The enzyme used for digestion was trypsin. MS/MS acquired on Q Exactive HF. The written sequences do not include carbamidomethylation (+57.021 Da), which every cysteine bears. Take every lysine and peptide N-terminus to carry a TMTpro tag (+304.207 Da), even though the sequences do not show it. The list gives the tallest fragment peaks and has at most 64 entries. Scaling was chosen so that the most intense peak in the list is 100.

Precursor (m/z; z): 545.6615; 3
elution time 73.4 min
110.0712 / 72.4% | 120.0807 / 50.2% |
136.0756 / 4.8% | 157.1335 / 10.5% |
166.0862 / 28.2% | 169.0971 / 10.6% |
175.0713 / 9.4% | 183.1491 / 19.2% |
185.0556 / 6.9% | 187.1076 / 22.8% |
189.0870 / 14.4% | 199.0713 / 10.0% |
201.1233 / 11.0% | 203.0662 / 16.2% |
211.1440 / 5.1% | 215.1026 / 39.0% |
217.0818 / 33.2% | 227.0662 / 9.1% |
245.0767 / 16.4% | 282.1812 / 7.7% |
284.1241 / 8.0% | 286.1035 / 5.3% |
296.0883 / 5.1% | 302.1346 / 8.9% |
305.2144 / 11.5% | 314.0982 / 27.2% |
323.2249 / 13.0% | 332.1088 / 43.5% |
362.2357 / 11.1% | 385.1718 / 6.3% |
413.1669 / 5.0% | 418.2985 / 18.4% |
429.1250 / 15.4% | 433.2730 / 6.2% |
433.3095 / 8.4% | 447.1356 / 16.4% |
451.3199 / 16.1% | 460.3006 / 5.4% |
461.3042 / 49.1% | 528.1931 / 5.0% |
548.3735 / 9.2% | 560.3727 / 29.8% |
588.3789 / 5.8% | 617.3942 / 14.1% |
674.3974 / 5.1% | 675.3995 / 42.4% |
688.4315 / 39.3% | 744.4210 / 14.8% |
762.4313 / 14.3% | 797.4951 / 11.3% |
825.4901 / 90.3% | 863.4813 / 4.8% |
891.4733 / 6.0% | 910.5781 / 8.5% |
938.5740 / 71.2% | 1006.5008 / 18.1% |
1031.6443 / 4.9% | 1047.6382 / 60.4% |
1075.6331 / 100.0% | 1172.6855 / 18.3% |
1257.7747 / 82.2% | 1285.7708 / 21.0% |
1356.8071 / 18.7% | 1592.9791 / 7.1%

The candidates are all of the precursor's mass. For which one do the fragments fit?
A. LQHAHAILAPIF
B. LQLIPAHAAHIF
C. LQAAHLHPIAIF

It is C, LQAAHLHPIAIF. b and y ions matched to peaks: 4 for A, 3 for B and 10 for C.

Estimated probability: 99%
Marked peaks: [(1075.6331, "b(7)"), (825.4901, "b(5)"), (1257.7747, "a(9)"), (110.0712, "imm(H)"), (938.5740, "b(6)"), (1047.6382, "a(7)"), (120.0807, "imm(F)"), (688.4315, "b(4)"), (166.0862, "y(1)"), (1285.7708, "b(9)"), (1356.8071, "b(10)"), (418.2985, "b(1)"), (1172.6855, "b(8)"), (617.3942, "b(3)"), (305.2144, "whole tag"), (797.4951, "a(5)"), (910.5781, "a(6)"), (282.1812, "internal-PIA")]